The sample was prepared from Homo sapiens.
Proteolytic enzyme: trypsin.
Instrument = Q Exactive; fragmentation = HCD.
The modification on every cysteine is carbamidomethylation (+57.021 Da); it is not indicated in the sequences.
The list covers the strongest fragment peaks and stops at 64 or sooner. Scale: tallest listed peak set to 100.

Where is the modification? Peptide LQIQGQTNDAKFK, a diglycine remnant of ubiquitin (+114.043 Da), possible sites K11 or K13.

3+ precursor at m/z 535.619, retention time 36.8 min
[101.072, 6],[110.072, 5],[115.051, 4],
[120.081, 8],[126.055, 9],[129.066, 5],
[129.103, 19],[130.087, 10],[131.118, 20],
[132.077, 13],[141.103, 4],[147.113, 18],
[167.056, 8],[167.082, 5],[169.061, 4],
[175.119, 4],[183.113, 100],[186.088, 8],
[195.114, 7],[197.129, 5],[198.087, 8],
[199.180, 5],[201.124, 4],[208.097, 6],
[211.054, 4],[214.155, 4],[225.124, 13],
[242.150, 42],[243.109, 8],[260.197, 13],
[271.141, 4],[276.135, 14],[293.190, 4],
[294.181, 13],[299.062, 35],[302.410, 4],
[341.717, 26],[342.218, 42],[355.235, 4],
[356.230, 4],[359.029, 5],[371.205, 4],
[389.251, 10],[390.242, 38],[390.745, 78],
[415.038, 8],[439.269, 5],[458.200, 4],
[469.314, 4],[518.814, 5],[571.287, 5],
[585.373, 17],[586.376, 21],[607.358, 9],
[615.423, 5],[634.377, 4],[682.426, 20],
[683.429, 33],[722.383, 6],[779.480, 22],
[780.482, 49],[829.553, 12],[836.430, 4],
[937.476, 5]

Site = K11; peptide = LQIQGQTNDAK(+114.04)FK. The site that agrees with y1 at 147.113 and y2 at 294.181 is K11 and not K13.

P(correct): 99%
Fragment annotation:
Imm-Q: 101.072
Imm-F: 120.081
y1-H2O: 129.103
y1-NH3: 130.087
y1: 147.113
a2: 214.155
b2-NH3: 225.124
b2: 242.150
y2: 294.181
b3: 355.235
y4: 607.358
y5: 722.383
y6: 836.430
y7: 937.476